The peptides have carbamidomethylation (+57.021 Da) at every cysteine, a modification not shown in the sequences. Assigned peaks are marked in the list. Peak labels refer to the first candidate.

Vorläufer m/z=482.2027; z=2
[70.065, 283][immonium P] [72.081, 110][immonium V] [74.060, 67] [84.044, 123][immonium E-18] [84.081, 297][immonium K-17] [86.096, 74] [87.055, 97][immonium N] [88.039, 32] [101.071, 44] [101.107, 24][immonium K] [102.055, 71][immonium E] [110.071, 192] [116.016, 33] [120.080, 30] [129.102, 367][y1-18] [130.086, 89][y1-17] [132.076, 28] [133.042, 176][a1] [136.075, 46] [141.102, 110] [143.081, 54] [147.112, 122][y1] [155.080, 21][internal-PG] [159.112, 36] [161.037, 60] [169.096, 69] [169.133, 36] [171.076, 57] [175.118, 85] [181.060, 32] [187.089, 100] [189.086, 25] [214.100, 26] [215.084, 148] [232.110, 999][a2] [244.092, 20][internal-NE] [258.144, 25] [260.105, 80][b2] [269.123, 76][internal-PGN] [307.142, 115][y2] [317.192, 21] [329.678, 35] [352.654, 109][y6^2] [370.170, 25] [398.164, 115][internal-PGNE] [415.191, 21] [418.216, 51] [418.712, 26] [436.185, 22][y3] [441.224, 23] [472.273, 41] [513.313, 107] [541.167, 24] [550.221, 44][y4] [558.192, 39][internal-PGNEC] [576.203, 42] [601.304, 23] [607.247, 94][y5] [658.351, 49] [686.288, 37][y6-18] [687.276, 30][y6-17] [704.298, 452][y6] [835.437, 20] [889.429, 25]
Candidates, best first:
* CVPGNECK	high
Modifications: only the fixed ones; Formula: C37H62N12O14S2; Calculated monoisotopic mass: 962.3950 Da; Mass error: -4.3 ppm; Bonds covered: 6 of 7; Protein: Ig-like domain-containing protein (MEDL_46738, A0A8S3TW36); Observed mass: 962.391 Da

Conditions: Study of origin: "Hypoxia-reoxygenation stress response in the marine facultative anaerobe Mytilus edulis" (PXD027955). The biological material was derived from Mytilus edulis. Experimental condition: material: digestive gland mitochondria; extract: phosphoprotein enrichment; treatment: normoxic control. Enzyme: trypsin. Mass spectrometer used: Q Exactive.